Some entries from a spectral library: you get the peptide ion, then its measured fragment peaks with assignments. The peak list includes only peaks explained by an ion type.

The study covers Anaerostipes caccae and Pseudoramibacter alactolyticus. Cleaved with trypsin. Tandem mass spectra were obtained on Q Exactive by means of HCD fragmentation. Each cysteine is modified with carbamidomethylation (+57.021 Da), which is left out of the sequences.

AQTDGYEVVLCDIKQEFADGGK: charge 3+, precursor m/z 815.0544
183.077	54	b2-NH3
185.164	20	internal VL-CO
200.103	100	b2
201.123	20	internal EV-CO
213.160	23	internal VL
229.118	16	internal EV
261.156	67	y3
293.114	19	internal YE
301.150	21	b3
389.151	22	internal LCD
465.162	23	internal DGYE
594.292	32	y6
723.334	18	y7
740.861	20	y13 2+
790.387	26	y14 2+
834.369	18	y8-NH3
839.924	25	y15 2+
851.398	51	y8
851.926	15	b15-H2O 2+
895.448	19	y16-H2O 2+
904.450	31	y16 2+
979.488	24	y9
1014.490	18	y18 2+
1014.996	36	y18 2+ iso1
1092.563	29	y10
1122.538	52	y20 2+
1207.596	37	y11
1367.617	48	y12
1480.719	79	y13
1579.775	57	y14
Reliability: confident